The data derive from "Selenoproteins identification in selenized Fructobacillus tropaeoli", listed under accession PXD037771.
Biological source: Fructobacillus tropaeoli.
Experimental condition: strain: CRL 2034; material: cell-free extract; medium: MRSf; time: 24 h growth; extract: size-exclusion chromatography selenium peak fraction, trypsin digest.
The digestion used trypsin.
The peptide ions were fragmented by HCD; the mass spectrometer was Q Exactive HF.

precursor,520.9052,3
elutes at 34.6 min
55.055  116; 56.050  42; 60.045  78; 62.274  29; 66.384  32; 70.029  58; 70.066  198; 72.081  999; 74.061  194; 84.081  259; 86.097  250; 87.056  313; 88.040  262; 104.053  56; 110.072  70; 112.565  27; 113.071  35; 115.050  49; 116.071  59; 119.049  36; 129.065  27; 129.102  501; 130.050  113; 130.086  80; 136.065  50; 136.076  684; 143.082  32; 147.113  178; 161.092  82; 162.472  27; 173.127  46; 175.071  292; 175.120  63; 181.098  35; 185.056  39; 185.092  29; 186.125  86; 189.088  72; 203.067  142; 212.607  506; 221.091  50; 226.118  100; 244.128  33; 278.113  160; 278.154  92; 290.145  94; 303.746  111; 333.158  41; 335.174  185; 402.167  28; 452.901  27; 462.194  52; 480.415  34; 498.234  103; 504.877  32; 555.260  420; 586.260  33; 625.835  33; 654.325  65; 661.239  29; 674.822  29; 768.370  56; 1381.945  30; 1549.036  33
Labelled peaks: 60.045 (imm(S)), 70.066 (imm(P)), 72.081 (imm(V)), 74.061 (y1++), 84.081 (imm(K-NH3)), 87.056 (imm(N)), 88.040 (a1), 104.053 (imm(M)), 129.102 (y1-H2O), 130.086 (y1-NH3), 136.076 (imm(Y)), 147.113 (y1), 175.071 (a2), 185.056 (b2-H2O), 185.092 (internal PS), 203.067 (b2), 221.091 (internal GY), 244.128 (internal DK), 278.113 (internal YN), 278.154 (y2), 335.174 (y3), 498.234 (y4), 555.260 (y5), 654.325 (y6), 768.370 (y7)
Putative peptide: DSDKPSYNVGYGMK, probability 99%
Modified residues: none; Molecular formula: C67H101N17O24S; Calculated monoisotopic mass: 1559.6926 Da; Precursor mass error: +0.7 ppm; Cleavages seen: 8 of 13; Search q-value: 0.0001